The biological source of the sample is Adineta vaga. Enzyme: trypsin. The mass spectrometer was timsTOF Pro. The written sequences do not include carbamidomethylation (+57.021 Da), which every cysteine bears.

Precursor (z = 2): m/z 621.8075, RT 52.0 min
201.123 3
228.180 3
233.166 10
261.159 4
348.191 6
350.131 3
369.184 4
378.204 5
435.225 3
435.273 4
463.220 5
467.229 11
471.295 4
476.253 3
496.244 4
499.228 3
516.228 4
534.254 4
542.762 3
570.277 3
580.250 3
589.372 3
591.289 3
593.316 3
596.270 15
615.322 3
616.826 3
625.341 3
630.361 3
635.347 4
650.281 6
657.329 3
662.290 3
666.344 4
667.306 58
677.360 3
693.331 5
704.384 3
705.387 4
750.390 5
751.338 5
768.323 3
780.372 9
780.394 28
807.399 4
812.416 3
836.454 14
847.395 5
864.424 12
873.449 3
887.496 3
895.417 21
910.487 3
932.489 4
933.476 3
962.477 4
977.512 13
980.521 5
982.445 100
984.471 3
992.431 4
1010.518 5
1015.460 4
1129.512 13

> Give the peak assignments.
233.166 [a2], 261.159 [b2], 348.191 [b3], 435.225 [a4], 463.220 [b4], 467.229 [y3], 596.270 [y4], 650.281 [y5-NH3], 667.306 [y5], 780.394 [y6], 895.417 [y7], 982.445 [y8], 1129.512 [y9]

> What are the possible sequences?
LFSDIAEYER
Posterior probability: 99%
Lower-ranked matches: none in contention

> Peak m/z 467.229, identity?
Ion y3 is the peak at m/z 467.229: the last 3 residues (YER), charge 1+.

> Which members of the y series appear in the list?
y3, y4, y5, y6, y7, y8 and y9.

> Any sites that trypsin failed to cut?
There are none.